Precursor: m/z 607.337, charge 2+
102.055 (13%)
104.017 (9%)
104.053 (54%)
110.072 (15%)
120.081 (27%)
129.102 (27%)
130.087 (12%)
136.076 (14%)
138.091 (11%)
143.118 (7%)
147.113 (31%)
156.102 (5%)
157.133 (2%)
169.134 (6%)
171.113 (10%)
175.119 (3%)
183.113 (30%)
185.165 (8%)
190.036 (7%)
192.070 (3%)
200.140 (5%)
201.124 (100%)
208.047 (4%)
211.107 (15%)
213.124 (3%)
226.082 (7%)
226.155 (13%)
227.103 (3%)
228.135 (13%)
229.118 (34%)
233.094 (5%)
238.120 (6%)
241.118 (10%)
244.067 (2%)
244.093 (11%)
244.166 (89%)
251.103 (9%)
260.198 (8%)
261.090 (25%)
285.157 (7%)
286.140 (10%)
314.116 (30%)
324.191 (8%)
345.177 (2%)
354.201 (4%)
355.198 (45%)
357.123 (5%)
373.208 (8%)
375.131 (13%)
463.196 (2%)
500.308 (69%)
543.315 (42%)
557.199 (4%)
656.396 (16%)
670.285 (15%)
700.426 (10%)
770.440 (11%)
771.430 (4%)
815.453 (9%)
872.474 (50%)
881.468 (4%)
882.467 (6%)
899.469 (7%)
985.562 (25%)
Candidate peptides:
  EVLGDSLPE(+14.02)LK	0.90
Molecular formula: C54H92N12O19
Monoisotopic mass: 1212.6602 Da
Bonds covered: 7 of 10
From protein: Ribonuclease PH (rph, P28619)
Location: 235-245
Organism: Bacillus subtilis
Measured neutral mass: 1212.659 Da
Order not shown by the fragments: E1-V2, S6-L7, P8-E9
Ions assigned:
a1	102.055
y1-H2O	129.102
y1-NH3	130.087
y1	147.113
a2	201.124
b2-H2O	211.107
b2	229.118
y2	260.198
internal LGD	286.140
b3-H2O	324.191
internal LPE(+14.02)	354.201
y4	500.308
y6	700.426
y7	815.453
y8	872.474
y9	985.562

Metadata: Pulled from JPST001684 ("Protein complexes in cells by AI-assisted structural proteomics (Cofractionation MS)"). The sample comes from Bacillus subtilis subsp. subtilis str. 168. The study maps protein–protein interactions in Bacillus subtilis by combining in-cell crosslinking MS, co-fractionation MS and AlphaFold-Multimer structure prediction. In this co-fractionation dataset, lysates of cells crosslinked in vivo with DSSO and of untreated cells (three replicates each) were separated by size exclusion chromatography and fractions analysed by label-free LC-MS/MS to compare co-elution profiles. The protease used was trypsin. Which instrument? Q Exactive.